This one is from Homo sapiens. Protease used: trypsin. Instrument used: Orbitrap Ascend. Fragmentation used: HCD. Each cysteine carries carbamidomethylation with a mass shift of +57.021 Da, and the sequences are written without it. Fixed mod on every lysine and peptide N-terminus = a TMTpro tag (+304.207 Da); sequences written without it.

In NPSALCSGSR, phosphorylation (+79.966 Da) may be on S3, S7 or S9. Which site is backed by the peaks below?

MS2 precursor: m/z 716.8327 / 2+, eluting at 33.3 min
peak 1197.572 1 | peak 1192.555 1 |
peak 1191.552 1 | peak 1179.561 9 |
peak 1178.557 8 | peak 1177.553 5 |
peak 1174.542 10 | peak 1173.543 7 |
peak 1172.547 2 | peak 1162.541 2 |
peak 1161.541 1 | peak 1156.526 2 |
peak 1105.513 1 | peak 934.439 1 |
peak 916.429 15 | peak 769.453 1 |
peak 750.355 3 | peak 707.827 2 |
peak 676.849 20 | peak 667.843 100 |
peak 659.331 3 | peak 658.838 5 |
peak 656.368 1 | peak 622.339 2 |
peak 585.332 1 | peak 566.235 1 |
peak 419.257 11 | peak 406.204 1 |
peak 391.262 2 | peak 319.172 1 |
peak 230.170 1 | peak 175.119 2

y4+ at 406.204, y5+ at 566.235 and y7+ at 750.355: consistent with S3, not with S7. Take y4+ at 406.204, y5+ at 566.235 and y7+ at 750.355: this evidence fits S3 and not S9. The modification resides on S3; written in full, NPS(ph)ALCSGSR.

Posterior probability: 0.99
Explained peaks: 175.119 -> y1+; 319.172 -> y3+; 406.204 -> y4+; 566.235 -> y5+; 750.355 -> y7+; 419.257 -> b1+; 916.429 -> y9-H3PO4+; 585.332 -> b3-H3PO4+; 656.368 -> b4-H3PO4+; 769.453 -> b5-H3PO4+; 391.262 -> a1+; 667.843 -> prec-H3PO4++; 707.827 -> prec-H2O++